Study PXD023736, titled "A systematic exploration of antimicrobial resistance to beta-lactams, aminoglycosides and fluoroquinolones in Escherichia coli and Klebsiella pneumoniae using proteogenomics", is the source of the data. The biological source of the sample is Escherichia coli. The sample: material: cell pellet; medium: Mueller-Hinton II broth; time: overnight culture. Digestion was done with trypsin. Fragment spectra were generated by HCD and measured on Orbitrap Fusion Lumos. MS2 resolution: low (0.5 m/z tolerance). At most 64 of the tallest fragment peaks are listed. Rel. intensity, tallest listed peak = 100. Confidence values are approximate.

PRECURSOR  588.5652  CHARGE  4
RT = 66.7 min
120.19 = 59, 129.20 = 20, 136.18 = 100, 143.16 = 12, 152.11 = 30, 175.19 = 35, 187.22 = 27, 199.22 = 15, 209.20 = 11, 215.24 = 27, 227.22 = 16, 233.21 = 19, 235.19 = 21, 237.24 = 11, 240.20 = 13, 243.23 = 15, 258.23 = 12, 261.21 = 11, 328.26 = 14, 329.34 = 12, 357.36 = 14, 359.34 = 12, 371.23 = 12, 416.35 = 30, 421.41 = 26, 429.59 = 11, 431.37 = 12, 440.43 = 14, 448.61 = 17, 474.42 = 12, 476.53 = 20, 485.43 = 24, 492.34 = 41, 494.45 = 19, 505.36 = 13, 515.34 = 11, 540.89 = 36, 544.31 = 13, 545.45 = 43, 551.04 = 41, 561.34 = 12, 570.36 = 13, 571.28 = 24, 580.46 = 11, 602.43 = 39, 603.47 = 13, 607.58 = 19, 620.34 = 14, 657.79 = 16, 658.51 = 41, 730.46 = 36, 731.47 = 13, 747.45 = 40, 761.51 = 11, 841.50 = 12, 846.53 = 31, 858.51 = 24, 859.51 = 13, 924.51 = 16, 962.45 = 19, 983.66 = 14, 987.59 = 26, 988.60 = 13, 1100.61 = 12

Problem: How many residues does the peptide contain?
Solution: The peptide has 19 residues.

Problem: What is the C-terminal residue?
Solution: Arginine, i.e. R.

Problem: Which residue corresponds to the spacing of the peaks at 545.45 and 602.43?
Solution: Between the peaks lies a gap of 56.98, matching glycine (G), for which the residue mass is 57.02.

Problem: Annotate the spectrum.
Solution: immonium Y (136.18), immonium F (120.19), y4+ (545.45), y9++ (551.04), b12++ (747.45), y5+ (602.43), y6+ (730.46), y1+ (175.19), y2++ (152.11), y3+ (416.35), y8+ (987.59), y7+ (858.51), y10++ (607.58), y8++ (494.45), y11++ (657.79), b7+ (924.51), y7+ 13C (859.51), y6+ 13C (731.47), y5+ 13C (603.47), y8+ 13C (988.60), y7-NH3+ (841.50), y9+ (1100.61)

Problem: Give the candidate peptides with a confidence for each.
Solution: YNDLRDFLTLLEQQGELKR (0.99)

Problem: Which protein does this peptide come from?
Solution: 3-octaprenyl-4-hydroxybenzoate carboxy-lyase (ubiD, P58194), residues 6 to 24.

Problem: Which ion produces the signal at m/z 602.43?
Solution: The peak at m/z 602.43 is y5+: the last 5 residues (GELKR), charge 1+.

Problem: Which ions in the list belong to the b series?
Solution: b7 and b12.